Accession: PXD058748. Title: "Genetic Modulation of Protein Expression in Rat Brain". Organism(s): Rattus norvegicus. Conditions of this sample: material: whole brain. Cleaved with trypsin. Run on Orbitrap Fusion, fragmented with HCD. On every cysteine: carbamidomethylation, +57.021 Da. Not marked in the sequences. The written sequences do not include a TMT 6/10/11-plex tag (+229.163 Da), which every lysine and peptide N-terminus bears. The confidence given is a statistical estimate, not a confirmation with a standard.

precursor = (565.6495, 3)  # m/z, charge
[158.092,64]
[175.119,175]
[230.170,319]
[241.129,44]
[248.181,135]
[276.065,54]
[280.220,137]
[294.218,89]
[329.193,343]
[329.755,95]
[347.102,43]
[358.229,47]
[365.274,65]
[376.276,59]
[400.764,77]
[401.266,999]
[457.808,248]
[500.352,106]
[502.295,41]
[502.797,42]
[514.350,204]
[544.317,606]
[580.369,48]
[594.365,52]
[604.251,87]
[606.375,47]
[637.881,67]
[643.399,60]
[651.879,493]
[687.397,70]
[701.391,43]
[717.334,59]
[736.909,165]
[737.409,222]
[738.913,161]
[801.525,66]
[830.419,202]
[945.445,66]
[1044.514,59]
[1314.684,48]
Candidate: KVDLICDAM(ox)R
Conf.: near certain, 99%
Formula: C66[13C]8H129N17[15N]2O21S2; Explained intensity: 72%; Observed mass: 1693.927 Da; Residues the ladder does not order: V2-D3
Identified fragments:
- 158.092: y1-NH3
- 175.119: y1
- 230.170: intact tag
- 276.065: int. CD
- 294.218: b1^2+
- 329.193: y3-CH4SO
- 347.102: int. CDA
- 401.266: b3^2+
- 457.808: b4^2+
- 514.350: b5^2+
- 544.317: precursor-CH4SO^3+
- 594.365: b6^2+
- 604.251: y5-CH4SO
- 651.879: b7^2+
- 687.397: b8^2+
- 717.334: y6-CH4SO
- 801.525: b3
- 830.419: y7-CH4SO
- 945.445: y8-CH4SO
- 1044.514: y9-CH4SO